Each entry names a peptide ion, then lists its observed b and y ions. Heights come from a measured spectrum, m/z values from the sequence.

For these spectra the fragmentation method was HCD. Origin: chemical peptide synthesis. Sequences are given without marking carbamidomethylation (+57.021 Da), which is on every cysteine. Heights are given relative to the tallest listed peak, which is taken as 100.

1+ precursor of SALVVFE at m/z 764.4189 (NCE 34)
<pre>
m/z 148.060: 2 y1
m/z 159.076: 5 b2
m/z 272.160: 95 b3
m/z 295.129: 21 y2
m/z 371.229: 100 b4
m/z 394.197: 6 y3
m/z 470.297: 23 b5
m/z 493.266: 2 y4
m/z 617.366: 2 b6
</pre>

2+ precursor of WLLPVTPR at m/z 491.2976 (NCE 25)
<pre>
m/z 272.172: 40 y2
m/z 285.174: 12 y5 2+
m/z 300.171: 66 b2
m/z 341.716: 17 y6 2+
m/z 373.219: 1 y3
m/z 413.255: 14 b3
m/z 472.288: 2 y4
m/z 569.341: 100 y5
m/z 682.425: 55 y6
m/z 795.509: 10 y7
</pre>

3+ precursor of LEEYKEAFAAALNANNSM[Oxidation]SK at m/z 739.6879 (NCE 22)
<pre>
m/z 147.113: 5 y1
m/z 234.145: 10 y2
m/z 243.134: 16 b2
m/z 372.177: 5 b3
m/z 381.180: 3 y3
m/z 432.211: 3 b7 2+
m/z 441.193: 12 y8 2+
m/z 468.212: 10 y4
m/z 497.735: 16 y9 2+
m/z 533.253: 9 y10 2+
m/z 535.240: 5 b4
m/z 541.264: 24 b9 2+
m/z 568.772: 5 y11 2+
m/z 576.782: 76 b10 2+
m/z 582.255: 14 y5
m/z 604.290: 3 y12 2+
m/z 612.301: 86 b11 2+
m/z 663.335: 3 b5
m/z 668.843: 19 b12 2+
m/z 696.298: 45 y6
m/z 713.343: 2 y14 2+
m/z 725.864: 14 b13 2+
m/z 761.383: 33 b14 2+
m/z 767.335: 45 y7
m/z 792.377: 3 b6
m/z 818.404: 5 b15 2+
m/z 863.415: 7 b7
m/z 875.426: 3 b16 2+
m/z 881.378: 100 y8
m/z 918.942: 2 b17 2+
m/z 923.444: 3 y17 2+
m/z 987.965: 5 y18 2+
m/z 992.459: 2 b18 2+
m/z 994.462: 26 y9
m/z 1010.483: 9 b8
m/z 1035.975: 3 b19 2+
m/z 1065.499: 12 y10
m/z 1081.520: 17 b9
m/z 1136.536: 3 y11
m/z 1152.557: 21 b10
m/z 1223.594: 43 b11
m/z 1336.678: 7 b12
</pre>

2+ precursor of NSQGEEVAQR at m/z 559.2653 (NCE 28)
<pre>
m/z 175.119: 20 y1
m/z 202.082: 17 b2
m/z 303.178: 6 y2
m/z 330.141: 13 b3
m/z 374.215: 39 y3
m/z 458.728: 32 y8 2+
m/z 473.283: 19 y4
m/z 502.244: 8 y9 2+
m/z 602.326: 21 y5
m/z 731.368: 16 y6
m/z 788.390: 100 y7
m/z 916.448: 23 y8
</pre>

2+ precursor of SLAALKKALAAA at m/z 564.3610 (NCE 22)
<pre>
m/z 161.092: 21 y2
m/z 201.123: 99 b2
m/z 232.129: 18 y3
m/z 272.160: 59 b3
m/z 343.198: 52 b4
m/z 428.784: 19 y9 2+
m/z 448.800: 25 b9 2+
m/z 456.282: 24 b5
m/z 464.303: 100 y10 2+
m/z 484.319: 61 b10 2+
m/z 519.837: 99 b11 2+
m/z 544.345: 35 y6
m/z 672.440: 61 y7
m/z 785.524: 32 y8
m/z 856.561: 32 y9
m/z 896.593: 38 b9
m/z 927.599: 45 y10
m/z 967.630: 22 b10
</pre>

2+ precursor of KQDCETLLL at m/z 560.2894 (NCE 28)
<pre>
m/z 132.102: 20 y1
m/z 245.186: 34 y2
m/z 372.188: 2 b3
m/z 381.658: 7 b6 2+
m/z 438.200: 4 b7 2+
m/z 661.261: 5 b5
m/z 762.309: 29 b6
m/z 875.393: 100 b7
m/z 988.477: 26 b8
</pre>

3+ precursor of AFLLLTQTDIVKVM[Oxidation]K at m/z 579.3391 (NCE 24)
<pre>
m/z 147.113: 4 y1
m/z 219.113: 51 b2
m/z 261.159: 5 y4 2+
m/z 294.148: 2 y2
m/z 332.197: 45 b3
m/z 393.217: 3 y3
m/z 445.281: 16 b4
m/z 475.273: 2 y8 2+
m/z 521.312: 4 y4
m/z 539.302: 13 y9 2+
m/z 558.365: 6 b5
m/z 589.826: 65 y10 2+
m/z 620.380: 4 y5
m/z 646.368: 99 y11 2+
m/z 702.910: 98 y12 2+
m/z 733.464: 2 y6
m/z 759.452: 100 y13 2+
m/z 832.986: 4 y14 2+
m/z 848.491: 4 y7
m/z 949.539: 8 y8
m/z 1178.645: 3 y10
</pre>

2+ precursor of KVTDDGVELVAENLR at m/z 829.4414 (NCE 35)
<pre>
m/z 175.119: 39 y1
m/z 228.171: 34 b2
m/z 288.203: 11 y2
m/z 329.218: 18 b3
m/z 402.246: 39 y3
m/z 444.245: 25 b4
m/z 531.289: 20 y4
m/z 559.272: 23 b5
m/z 602.326: 64 y5
m/z 616.294: 5 b6
m/z 701.394: 55 y6
m/z 715.362: 11 b7
m/z 814.478: 64 y7
m/z 844.405: 9 b8
m/z 943.521: 95 y8
m/z 957.489: 7 b9
m/z 1042.589: 20 y9
m/z 1056.557: 5 b10
m/z 1099.611: 100 y10
m/z 1214.638: 48 y11
m/z 1329.664: 27 y12
m/z 1430.712: 36 y13
m/z 1529.781: 5 y14
</pre>

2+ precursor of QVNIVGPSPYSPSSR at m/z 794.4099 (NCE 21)
<pre>
m/z 175.119: 1 y1
m/z 228.134: 15 b2
m/z 342.177: 15 b3
m/z 446.236: 15 y4
m/z 455.261: 40 b4
m/z 489.238: 1 y9 2+
m/z 517.749: 2 y10 2+
m/z 533.268: 11 y5
m/z 554.330: 46 b5
m/z 567.283: 6 y11 2+
m/z 611.351: 18 b6
m/z 623.825: 1 y12 2+
m/z 680.846: 8 y13 2+
m/z 793.384: 14 y7
m/z 795.436: 4 b8
m/z 880.416: 1 y8
m/z 977.469: 40 y9
m/z 1034.490: 100 y10
m/z 1055.552: 3 b10
m/z 1133.559: 38 y11
m/z 1142.584: 4 b11
m/z 1246.643: 4 y12
m/z 1360.686: 10 y13
</pre>

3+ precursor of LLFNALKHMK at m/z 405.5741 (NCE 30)
<pre>
m/z 147.113: 28 y1
m/z 227.175: 18 b2
m/z 278.153: 23 y2
m/z 364.218: 8 y6 2+
m/z 415.212: 43 y3
m/z 421.239: 40 y7 2+
m/z 494.773: 100 y8 2+
m/z 543.307: 29 y4
m/z 551.315: 56 y9 2+
m/z 559.324: 3 b5
m/z 656.391: 29 y5
m/z 727.428: 50 y6
m/z 841.471: 53 y7
m/z 988.540: 7 y8
</pre>

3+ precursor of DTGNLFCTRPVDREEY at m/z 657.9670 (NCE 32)
<pre>
m/z 182.081: 6 y1
m/z 217.082: 23 b2
m/z 274.103: 1 b3
m/z 388.146: 9 b4
m/z 454.211: 2 y7 2+
m/z 501.230: 7 b5
m/z 532.262: 4 y8 2+
m/z 581.769: 2 b10 2+
m/z 582.786: 12 y9 2+
m/z 596.267: 16 y4
m/z 662.801: 48 y10 2+
m/z 736.335: 100 y11 2+
m/z 792.877: 41 y12 2+
m/z 849.899: 22 y13 2+
m/z 878.410: 91 y14 2+
m/z 907.416: 11 y7
</pre>

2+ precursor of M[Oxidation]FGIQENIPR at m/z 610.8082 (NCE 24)
<pre>
m/z 175.119: 5 y1
m/z 272.172: 93 y2
m/z 295.111: 62 b2
m/z 352.133: 32 b3
m/z 378.704: 4 y6 2+
m/z 385.256: 11 y3
m/z 435.246: 1 y7 2+
m/z 463.756: 1 y8 2+
m/z 465.217: 25 b4
m/z 499.299: 18 y4
m/z 537.291: 4 y9 2+
m/z 593.275: 12 b5
m/z 628.341: 36 y5
m/z 722.318: 5 b6
m/z 756.400: 99 y6
m/z 836.361: 5 b7
m/z 869.484: 23 y7
m/z 926.505: 100 y8
m/z 949.445: 24 b8
m/z 1073.574: 13 y9
</pre>

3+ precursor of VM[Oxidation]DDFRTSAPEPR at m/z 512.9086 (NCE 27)
<pre>
m/z 247.111: 10 b2
m/z 249.637: 8 y4 2+
m/z 272.172: 40 y2
m/z 362.138: 2 b3
m/z 457.246: 2 y8 2+
m/z 477.165: 7 b4
m/z 484.711: 3 b8 2+
m/z 498.267: 14 y4
m/z 520.229: 3 b9 2+
m/z 530.780: 43 y9 2+
m/z 569.304: 3 y5
m/z 588.294: 12 y10 2+
m/z 633.277: 5 b11 2+
m/z 645.807: 100 y11 2+
m/z 656.336: 2 y6
m/z 719.325: 79 y12 2+
m/z 1039.451: 5 b9
</pre>

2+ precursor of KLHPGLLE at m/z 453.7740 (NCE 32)
<pre>
m/z 148.060: 82 y1
m/z 242.186: 11 b2
m/z 261.145: 45 y2
m/z 267.163: 15 b5 2+
m/z 323.705: 29 b6 2+
m/z 374.229: 1 y3
m/z 379.245: 60 b3
m/z 380.247: 21 b7 2+
m/z 528.303: 42 y5
m/z 533.319: 25 b5
m/z 646.404: 100 b6
m/z 665.362: 4 y6
m/z 759.488: 22 b7
m/z 778.446: 2 y7
</pre>